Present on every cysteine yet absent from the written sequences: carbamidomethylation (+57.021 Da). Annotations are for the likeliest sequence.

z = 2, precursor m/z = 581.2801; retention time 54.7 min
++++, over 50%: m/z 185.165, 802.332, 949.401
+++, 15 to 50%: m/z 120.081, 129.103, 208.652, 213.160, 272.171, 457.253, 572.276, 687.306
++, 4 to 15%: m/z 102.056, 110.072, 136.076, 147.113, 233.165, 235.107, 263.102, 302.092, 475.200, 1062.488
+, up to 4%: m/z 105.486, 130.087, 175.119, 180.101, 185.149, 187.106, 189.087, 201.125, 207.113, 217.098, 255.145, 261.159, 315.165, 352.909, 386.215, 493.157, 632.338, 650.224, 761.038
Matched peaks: {"175.119": "y1 +R", "272.171": "y2 +P", "386.215": "y3 +N", "457.253": "y4 +A", "572.276": "y5 +D", "687.306": "y6 +D", "802.332": "y7 +D", "949.401": "y8 +F", "475.200": "y8++", "1062.488": "y9 +L", "213.160": "b2 +VL", "255.145": "y2-NH3", "185.165": "a2", "233.165": "internal LF-CO", "235.107": "internal FD-CO", "261.159": "internal LF", "263.102": "internal FD", "493.157": "internal FDDD", "120.081": "imm. F"}
Possible identities:
#1 VLFDDDANPR (near certain, 99%)
Formula: C50H76N14O18 | Mass error: -0.5 ppm | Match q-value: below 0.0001 | Neutral mass: 1160.546 Da

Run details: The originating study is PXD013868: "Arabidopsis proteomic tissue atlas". Organism: Arabidopsis thaliana. Sample conditions: strain: Columbia-0; genotype: wild type. Digestion protease: trypsin. Mass spectrometer Q Exactive HF, fragmentation HCD.